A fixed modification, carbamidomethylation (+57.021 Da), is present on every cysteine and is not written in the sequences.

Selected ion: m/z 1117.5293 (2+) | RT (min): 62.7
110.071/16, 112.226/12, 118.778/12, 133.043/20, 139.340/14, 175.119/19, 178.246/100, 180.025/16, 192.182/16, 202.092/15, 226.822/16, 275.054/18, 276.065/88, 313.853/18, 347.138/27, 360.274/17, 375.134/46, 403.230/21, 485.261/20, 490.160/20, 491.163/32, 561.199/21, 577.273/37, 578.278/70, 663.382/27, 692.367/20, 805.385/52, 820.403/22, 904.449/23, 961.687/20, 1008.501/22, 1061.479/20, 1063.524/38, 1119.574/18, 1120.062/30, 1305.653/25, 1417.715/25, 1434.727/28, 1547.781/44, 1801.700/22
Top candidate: CDVDAQIQEIIEEISETNK
Confidence in the match: probable
Modifications: only the fixed ones | Precursor mass error: +0.9 ppm | Bonds covered: 6 of 18 | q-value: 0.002 | Source protein: Dephospho-CoA kinase (coaE, A0A2A6EG34) | Location: 172-190 | Organism: Prevotella intermedia | Precursor neutral mass: 2233.044 Da | Order not shown by the fragments: C1-D2, Q6-E12, E13-I14, S15-K19
Annotated peaks: a1 = 133.043, b2 = 276.065, a3 = 347.138, b3 = 375.134, EIIE internal = 485.261, b4 = 490.160, b5 = 561.199, y5 = 578.278, y7 = 820.403

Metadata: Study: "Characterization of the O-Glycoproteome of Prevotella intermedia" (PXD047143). Sample organism: Prevotella intermedia ATCC 25611 = DSM 20706. Sample details: strain: ATCC 25611. Protein cleavage by trypsin. For these measurements the instrument was Orbitrap Fusion Lumos and fragmentation was done by HCD.